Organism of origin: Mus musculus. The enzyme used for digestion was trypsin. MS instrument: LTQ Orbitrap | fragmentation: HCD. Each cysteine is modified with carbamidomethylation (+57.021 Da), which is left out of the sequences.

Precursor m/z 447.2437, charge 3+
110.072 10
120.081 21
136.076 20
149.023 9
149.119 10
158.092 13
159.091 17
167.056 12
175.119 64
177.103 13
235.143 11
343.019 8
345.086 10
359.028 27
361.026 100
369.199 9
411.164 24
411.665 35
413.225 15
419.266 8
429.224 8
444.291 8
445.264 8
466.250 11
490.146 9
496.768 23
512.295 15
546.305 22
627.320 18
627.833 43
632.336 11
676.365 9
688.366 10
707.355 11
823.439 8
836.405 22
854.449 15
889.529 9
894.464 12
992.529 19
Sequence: [+28.0313]-GYVK[+28.0313]EQFAWR
Probability correct: 90%
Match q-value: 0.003 | Observed mass: 1338.709 Da | Stretches of unproven order: Q6-W9
Assignments: 120.081: imm(F); 136.076: imm(Y); 158.092: y1-NH3; 159.091: imm(W); 175.119: y1; 419.266: int(YVK[+28.0313]); 496.768: y7 2+; 546.305: y8 2+; 627.833: y9 2+; 707.355: y5; 836.405: y6; 992.529: y7